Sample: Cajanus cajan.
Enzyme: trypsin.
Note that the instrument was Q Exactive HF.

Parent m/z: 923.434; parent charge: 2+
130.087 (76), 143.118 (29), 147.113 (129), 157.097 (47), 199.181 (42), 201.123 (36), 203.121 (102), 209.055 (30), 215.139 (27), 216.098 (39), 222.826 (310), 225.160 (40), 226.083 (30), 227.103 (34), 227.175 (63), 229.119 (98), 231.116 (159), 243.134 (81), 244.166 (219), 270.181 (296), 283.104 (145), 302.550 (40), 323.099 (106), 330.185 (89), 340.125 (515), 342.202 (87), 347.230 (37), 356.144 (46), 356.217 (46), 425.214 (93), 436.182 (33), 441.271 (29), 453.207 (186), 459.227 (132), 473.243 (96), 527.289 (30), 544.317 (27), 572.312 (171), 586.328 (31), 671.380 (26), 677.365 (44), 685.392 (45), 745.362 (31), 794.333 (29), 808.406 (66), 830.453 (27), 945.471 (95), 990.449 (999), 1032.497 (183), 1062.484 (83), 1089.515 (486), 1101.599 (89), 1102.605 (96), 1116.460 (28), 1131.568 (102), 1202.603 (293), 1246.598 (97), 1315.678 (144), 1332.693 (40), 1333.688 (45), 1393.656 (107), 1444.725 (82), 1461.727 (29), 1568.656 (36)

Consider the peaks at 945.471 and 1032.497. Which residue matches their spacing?
Observed difference: 87.026. Matching residue: serine (S). Residue mass: 87.032.

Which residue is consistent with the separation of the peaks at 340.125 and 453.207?
Taking the difference yields 113.082, in agreement with leucine or isoleucine (L/I), residue mass 113.084.

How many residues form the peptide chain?
17 residues in total.

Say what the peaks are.
y1 = 147.113; y3 = 347.230; y6 = 677.365; y7 = 808.406; y8 = 945.471; y9 = 1032.497; y10 = 1131.568; y11 = 1246.598; y12 = 1393.656; b2 = 226.083; b3 = 283.104; b4 = 340.125; b5 = 453.207; y1-NH3 = 130.087; y13-NH3++ = 745.362; b2-NH3 = 209.055; b4-NH3 = 323.099; b5-NH3 = 436.182; b15-H2O = 1568.656; a5 = 425.214

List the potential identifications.
(-17.03)-QNGGLFDVSHMC(+57.02)GLSLK (0.99)